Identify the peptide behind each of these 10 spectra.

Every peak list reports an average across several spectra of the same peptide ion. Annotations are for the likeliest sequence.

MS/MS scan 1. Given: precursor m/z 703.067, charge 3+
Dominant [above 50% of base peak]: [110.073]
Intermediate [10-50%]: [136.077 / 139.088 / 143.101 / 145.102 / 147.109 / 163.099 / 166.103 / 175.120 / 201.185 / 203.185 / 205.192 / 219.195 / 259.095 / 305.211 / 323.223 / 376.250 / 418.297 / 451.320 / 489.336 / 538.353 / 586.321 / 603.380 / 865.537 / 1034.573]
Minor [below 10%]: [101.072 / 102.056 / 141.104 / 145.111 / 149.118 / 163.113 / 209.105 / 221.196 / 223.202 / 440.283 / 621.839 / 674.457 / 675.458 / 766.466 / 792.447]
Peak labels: 451.32 = y1+ | 538.35 = y2+ | 766.47 = y4+ | 865.54 = y5+ | 418.30 = b1+ | 792.45 = b5+ | 1034.57 = b7+ | 586.32 = b8++ | 621.84 = b9++ | 102.06 = imm E | 110.07 = imm H | 305.21 = intact tag
Ranked matches:
#1 [+304.2054]-LSGETLEHAVEVSK[+304.2054] (prob. 99%)
Chemical formula: C78[13C]14H155N23[15N]2O30
Intensity explained: 38%

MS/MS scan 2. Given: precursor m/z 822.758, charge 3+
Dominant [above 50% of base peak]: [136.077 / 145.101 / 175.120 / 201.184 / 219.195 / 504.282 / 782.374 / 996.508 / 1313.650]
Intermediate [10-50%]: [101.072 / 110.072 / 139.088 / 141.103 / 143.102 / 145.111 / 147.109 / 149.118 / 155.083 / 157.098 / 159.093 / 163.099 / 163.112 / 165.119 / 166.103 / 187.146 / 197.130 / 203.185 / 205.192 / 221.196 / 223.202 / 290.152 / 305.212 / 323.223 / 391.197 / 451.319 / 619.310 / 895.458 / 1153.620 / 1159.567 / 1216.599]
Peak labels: 175.12 = y1+ | 391.20 = y3+ | 504.28 = y4+ | 619.31 = y5+ | 782.37 = y6+ | 895.46 = y7+ | 996.51 = y8+ | 1159.57 = y9+ | 1216.60 = y10+ | 1313.65 = y11+ | 136.08 = imm Y | 305.21 = intact tag
Ranked matches:
#1 [+304.2054]-K[+304.2054]DGEDPGYTLYDLSER (prob. 99%)
Chemical formula: C94[13C]14H168N26[15N]2O37
Intensity explained: 41%

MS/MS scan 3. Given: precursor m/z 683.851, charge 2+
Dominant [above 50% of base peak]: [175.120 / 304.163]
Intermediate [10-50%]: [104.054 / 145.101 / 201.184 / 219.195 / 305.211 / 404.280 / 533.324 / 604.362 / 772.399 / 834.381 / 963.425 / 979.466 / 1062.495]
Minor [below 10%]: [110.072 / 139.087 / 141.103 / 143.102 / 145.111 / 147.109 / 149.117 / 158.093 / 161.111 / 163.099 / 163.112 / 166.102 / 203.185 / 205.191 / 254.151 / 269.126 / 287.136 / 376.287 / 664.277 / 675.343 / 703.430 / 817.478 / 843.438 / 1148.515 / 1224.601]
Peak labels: 175.12 = y1+ | 304.16 = y2+ | 664.28 = y5+ | 834.38 = y7+ | 963.43 = y8+ | 404.28 = b1+ | 533.32 = b2+ | 604.36 = b3+ | 703.43 = b4+ | 817.48 = b5+ | 158.09 = y1-NH3+ | 287.14 = y2-NH3+ | 376.29 = a1+ | 675.34 = precursor-NH3++ | 104.05 = imm M | 305.21 = intact tag
Ranked matches:
#1 [+304.2054]-VEAVNMDER (prob. 99%)
Chemical formula: C49[13C]7H95N16[15N]O20S
Intensity explained: 54%

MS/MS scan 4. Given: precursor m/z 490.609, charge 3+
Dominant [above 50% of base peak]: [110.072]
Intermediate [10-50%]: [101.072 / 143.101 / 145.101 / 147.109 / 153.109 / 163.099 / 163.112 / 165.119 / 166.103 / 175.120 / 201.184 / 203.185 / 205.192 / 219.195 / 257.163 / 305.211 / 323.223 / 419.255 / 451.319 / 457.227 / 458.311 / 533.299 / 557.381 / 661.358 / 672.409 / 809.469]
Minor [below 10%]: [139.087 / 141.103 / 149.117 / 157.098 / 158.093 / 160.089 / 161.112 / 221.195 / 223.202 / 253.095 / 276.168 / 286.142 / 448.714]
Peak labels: 175.12 = y1+ | 458.31 = y4+ | 557.38 = y5+ | 672.41 = y6+ | 809.47 = y7+ | 419.26 = b1+ | 533.30 = b2+ | 661.36 = b3+ | 457.23 = b5++ | 158.09 = y1-NH3+ | 257.16 = y2-NH3+ | 448.71 = b5-NH3++ | 253.10 = int. HD | 286.14 = int. DVA | 101.07 = imm Q | 110.07 = imm H | 305.21 = intact tag
Ranked matches:
#1 [+304.2054]-NNQHDVAIVR (prob. 99%)
Chemical formula: C55[13C]7H104N21[15N]O19
Intensity explained: 52%

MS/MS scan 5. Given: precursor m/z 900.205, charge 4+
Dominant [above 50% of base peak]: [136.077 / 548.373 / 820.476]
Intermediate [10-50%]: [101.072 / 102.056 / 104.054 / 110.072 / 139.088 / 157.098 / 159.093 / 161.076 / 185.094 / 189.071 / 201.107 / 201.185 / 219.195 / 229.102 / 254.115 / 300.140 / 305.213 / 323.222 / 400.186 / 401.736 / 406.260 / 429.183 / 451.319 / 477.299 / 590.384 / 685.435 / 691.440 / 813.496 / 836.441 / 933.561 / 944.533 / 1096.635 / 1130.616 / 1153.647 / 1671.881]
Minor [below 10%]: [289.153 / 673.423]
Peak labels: 451.32 = y1+ | 548.37 = y2+ | 685.44 = y3+ | 813.50 = y5+ | 944.53 = y6+ | 1130.62 = y7+ | 1671.88 = y12+ | 836.44 = y12++ | 406.26 = b1+ | 477.30 = b2+ | 590.38 = b3+ | 691.44 = b4+ | 820.48 = b5+ | 933.56 = b6+ | 1096.64 = b7+ | 1153.65 = b8+ | 673.42 = b4-H2O+ | 157.10 = int. PS-CO | 161.08 = int. GM-CO | 185.09 = int. PS | 189.07 = int. GM | 201.11 = int. PM-CO | 229.10 = int. PM | 300.14 = int. PMA | 400.19 = int. PSSQ | 429.18 = int. PMAE | 101.07 = imm Q | 102.06 = imm E | 104.05 = imm M | 110.07 = imm H | 136.08 = imm Y | 159.09 = imm W | 305.21 = intact tag
Ranked matches:
#1 [+304.2054]-TALTELYGMENPSSQPMAELWMGAHPK[+304.2054] (prob. 99%)
Chemical formula: C145[13C]14H249N39[15N]2O47S3
Intensity explained: 88%

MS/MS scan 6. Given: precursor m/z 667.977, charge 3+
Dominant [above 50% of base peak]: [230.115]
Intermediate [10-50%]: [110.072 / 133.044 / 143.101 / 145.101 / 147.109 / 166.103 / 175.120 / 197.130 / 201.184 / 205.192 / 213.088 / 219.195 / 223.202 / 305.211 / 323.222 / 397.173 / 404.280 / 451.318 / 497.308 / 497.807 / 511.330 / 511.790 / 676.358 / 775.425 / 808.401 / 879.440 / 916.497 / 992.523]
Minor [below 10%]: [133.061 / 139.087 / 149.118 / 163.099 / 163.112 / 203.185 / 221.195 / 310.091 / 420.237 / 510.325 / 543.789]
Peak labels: 310.09 = y2+ | 420.24 = b1+ | 676.36 = b4+ | 775.43 = b5+ | 916.50 = b7-NH3+ | 133.04 = imm C(cam) | 305.21 = intact tag
Ranked matches:
#1 [+304.2054]-N[+0.9840]GQAVGTNTIGSSEAC[+57.0215]M (prob. 90%)
Chemical formula: C72[13C]7H132N23[15N]O32S2
Intensity explained: 13%

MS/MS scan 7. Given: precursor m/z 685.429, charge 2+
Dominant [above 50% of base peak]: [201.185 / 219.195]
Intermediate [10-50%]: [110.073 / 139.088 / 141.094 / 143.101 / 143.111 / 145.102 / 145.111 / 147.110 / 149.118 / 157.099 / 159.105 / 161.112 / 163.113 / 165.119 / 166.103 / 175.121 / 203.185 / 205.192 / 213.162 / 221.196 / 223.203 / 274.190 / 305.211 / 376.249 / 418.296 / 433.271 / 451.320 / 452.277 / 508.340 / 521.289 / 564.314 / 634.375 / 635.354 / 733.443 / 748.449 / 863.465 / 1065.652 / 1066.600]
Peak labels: 451.32 = y1+ | 521.29 = b2+ | 634.38 = b3+ | 733.44 = b4+ | 305.21 = intact tag
Ranked matches:
#1 [+304.2054]-SEIVVSK[+304.2054] (prob. 90%)
Chemical formula: C47[13C]14H108N14[15N]2O18
Intensity explained: 11%

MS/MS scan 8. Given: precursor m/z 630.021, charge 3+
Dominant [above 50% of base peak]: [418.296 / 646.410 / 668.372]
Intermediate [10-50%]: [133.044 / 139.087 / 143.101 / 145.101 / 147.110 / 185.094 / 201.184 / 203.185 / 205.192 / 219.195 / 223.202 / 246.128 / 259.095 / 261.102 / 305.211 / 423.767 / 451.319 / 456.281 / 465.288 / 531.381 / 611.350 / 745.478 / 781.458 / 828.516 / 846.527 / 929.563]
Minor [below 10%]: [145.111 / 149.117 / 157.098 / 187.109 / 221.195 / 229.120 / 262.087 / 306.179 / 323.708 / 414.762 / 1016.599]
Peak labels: 451.32 = y1+ | 611.35 = y2+ | 306.18 = y2++ | 668.37 = y3+ | 781.46 = y4+ | 418.30 = b1+ | 531.38 = b2+ | 646.41 = b3+ | 745.48 = b4+ | 846.53 = b5+ | 828.52 = b5-H2O+ | 929.56 = b6-H2O+ | 229.12 = int. ID | 262.09 = int. TC[+57.0215] | 133.04 = imm C(cam) | 305.21 = intact tag
Ranked matches:
#1 [+304.2054]-LIDVTTC[+57.0215]IGC[+57.0215]K[+304.2054] (prob. 99%)
Chemical formula: C67[13C]14H142N20[15N]2O24S2
Intensity explained: 61%

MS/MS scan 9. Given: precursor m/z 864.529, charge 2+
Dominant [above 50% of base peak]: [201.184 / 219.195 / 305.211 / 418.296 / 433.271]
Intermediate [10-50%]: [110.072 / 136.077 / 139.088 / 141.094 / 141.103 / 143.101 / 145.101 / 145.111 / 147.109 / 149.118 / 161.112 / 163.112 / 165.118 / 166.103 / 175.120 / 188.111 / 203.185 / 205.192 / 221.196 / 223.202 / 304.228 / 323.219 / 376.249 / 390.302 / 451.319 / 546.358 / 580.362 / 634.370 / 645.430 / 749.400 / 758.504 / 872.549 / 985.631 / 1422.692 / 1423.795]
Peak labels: 451.32 = y1+ | 580.36 = y2+ | 433.27 = b1+ | 546.36 = b2+ | 645.43 = b3+ | 758.50 = b4+ | 872.55 = b5+ | 985.63 = b6+ | 136.08 = imm Y | 305.21 = intact tag
Ranked matches:
#1 [+304.2054]-QIVLNLYEK[+304.2054] (prob. 99%)
Chemical formula: C66[13C]14H134N18[15N]2O21
Intensity explained: 28%

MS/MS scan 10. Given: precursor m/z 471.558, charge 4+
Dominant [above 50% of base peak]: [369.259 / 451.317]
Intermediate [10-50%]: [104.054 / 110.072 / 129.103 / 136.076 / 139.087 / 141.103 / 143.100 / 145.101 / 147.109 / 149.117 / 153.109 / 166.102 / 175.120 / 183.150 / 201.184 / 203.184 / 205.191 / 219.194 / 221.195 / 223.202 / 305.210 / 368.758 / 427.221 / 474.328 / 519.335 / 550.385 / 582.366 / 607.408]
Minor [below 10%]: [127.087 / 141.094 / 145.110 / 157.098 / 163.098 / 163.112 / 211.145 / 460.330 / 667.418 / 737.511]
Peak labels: 451.32 = y1+ | 550.39 = y2+ | 607.41 = y3+ | 737.51 = b1+ | 369.26 = b1++ | 474.33 = b3++ | 582.37 = b5++ | 667.42 = b7++ | 427.22 = int. PITD | 305.21 = intact tag
Ranked matches:
#1 [+304.2054]-K[+304.2054]PITDLGVK[+304.2054] (prob. 99%)
Chemical formula: C65[13C]21H151N20[15N]3O22
Intensity explained: 43%

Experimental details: The sample comes from Escherichia coli. The fragments were produced by HCD.